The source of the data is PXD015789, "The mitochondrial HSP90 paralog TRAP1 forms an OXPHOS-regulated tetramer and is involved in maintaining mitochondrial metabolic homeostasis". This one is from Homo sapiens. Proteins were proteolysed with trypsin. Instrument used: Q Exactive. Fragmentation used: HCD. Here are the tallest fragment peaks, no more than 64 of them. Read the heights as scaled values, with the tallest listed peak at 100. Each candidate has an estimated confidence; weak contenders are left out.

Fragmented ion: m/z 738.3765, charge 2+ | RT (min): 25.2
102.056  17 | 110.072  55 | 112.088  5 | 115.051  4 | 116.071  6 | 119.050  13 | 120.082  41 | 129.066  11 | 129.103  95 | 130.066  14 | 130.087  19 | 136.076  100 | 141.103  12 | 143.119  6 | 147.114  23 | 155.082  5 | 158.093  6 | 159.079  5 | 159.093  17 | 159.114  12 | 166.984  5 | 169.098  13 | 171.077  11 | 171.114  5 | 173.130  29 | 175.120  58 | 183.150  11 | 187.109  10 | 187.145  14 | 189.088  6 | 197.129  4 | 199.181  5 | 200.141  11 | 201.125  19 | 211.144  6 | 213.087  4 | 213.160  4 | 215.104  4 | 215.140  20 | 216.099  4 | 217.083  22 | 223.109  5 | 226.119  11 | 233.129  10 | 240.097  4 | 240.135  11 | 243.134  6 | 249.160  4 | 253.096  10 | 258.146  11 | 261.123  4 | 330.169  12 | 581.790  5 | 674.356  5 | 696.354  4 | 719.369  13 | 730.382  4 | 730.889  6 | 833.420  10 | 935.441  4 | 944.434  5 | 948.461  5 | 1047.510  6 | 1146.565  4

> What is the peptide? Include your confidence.
TDIVVDHYKEEK
Confidence in the match: very strong
Not ruled out: n/a

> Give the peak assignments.
y1 (147.114), y5 (696.354), y6 (833.420), y7 (948.461), y8 (1047.510), y9 (1146.565), b2 (217.083), b3 (330.169), y1-H2O (129.103), y1-NH3 (130.087), y2-H2O (258.146), a2 (189.088), imm(E) (102.056), imm(H) (110.072), imm(Y) (136.076)

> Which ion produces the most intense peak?
Ion: imm(Y). m/z: 136.076. Corresponds to the immonium ion of tyrosine.

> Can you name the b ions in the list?
b2 and b3.